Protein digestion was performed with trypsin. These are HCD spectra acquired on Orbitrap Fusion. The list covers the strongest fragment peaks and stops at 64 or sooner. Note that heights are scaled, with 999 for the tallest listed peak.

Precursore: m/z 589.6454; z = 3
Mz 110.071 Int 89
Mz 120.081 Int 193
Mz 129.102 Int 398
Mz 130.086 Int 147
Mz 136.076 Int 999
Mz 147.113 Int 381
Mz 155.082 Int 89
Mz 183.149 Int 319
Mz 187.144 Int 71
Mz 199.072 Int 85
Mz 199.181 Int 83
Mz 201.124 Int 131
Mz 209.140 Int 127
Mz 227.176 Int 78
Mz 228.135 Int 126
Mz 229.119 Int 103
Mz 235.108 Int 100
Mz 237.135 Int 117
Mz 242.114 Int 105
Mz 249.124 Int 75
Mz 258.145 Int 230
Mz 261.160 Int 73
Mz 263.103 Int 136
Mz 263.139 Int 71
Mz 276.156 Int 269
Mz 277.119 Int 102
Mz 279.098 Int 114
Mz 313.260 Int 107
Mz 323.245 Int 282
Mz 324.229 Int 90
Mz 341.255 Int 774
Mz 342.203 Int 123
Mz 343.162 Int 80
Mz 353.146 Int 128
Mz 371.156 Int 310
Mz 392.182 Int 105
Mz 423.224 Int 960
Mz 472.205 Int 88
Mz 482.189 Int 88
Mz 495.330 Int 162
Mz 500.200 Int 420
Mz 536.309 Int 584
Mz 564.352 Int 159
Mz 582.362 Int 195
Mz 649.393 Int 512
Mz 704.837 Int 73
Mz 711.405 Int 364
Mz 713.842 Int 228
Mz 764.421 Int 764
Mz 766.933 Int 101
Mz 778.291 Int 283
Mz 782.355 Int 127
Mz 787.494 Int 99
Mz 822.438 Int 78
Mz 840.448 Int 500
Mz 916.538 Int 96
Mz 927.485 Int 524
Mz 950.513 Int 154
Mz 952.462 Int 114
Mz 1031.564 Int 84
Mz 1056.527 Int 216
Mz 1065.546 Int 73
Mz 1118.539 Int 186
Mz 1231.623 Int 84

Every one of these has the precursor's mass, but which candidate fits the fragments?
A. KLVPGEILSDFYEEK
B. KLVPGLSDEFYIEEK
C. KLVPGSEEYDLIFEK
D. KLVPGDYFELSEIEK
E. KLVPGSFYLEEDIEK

C

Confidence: 99%
Matched peaks: 120.08 -> imm F; 129.10 -> y1-H2O; 130.09 -> y1-NH3; 136.08 -> imm Y; 147.11 -> y1; 155.08 -> internal-PG; 199.18 -> internal-LI-CO; 201.12 -> internal-DL-CO; 227.18 -> internal-LI; 229.12 -> internal-DL; 242.11 -> internal-PGS; 249.12 -> internal-FE-CO; 258.15 -> y2-H2O; 261.16 -> internal-IF; 276.16 -> y2; 277.12 -> internal-FE; 279.10 -> internal-YD; 313.26 -> a3; 323.25 -> b3-H2O; 324.23 -> b3-NH3; 341.26 -> b3; 342.20 -> internal-DLI; 371.16 -> internal-PGSE; 392.18 -> internal-YDL; 423.22 -> y3; 495.33 -> b5; 500.20 -> internal-PGSEE; 536.31 -> y4; 564.35 -> b6-H2O; 582.36 -> b6; 649.39 -> y5; 704.84 -> y12-H2O(2+); 711.41 -> b7; 713.84 -> y12(2+); 764.42 -> y6; 822.44 -> b8-H2O; 840.45 -> b8; 927.49 -> y7; 1056.53 -> y8; 1118.54 -> b10; 1231.62 -> b11